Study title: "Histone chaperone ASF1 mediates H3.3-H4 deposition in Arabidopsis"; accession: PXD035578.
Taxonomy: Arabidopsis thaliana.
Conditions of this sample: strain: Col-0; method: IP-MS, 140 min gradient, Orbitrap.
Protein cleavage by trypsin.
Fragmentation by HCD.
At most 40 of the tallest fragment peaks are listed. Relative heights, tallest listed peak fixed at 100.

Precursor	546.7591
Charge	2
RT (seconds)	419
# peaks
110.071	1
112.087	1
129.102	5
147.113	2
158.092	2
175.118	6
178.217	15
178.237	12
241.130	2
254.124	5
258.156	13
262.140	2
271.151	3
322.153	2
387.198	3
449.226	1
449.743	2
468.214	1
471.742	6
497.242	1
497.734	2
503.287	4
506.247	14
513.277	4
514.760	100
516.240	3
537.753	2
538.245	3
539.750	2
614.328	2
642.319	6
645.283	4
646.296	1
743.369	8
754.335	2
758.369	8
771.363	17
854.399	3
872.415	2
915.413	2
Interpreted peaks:
y1: 175.118
y2: 322.153
b2: 271.151
b4: 513.277
b5: 642.319
b6: 771.363
y1-NH3: 158.092
y2-CH4SO: 258.156
y3-CH4SO: 387.198
y4-CH4SO: 516.240
y5-CH4SO: 645.283
y6-CH4SO: 758.369
b2-NH3: 254.124
b6-NH3: 754.335
b7-CH4SO: 854.399
a5: 614.328
a6: 743.369
prec-CH4SO++: 514.760
prec-H2O++: 537.753
prec-NH3++: 538.245
imm R-NH3: 112.087
Top candidate: NRIEEEM[Oxidation]R
Match probability: 99%
Modified residues: oxidation on M7
Elemental formula: C42H73N15O17S
Calculated monoisotopic mass: 1091.5030 Da
Mass error: +0.6 ppm
Backbone bonds with an ion: 5 of 7
Neutral mass: 1091.504 Da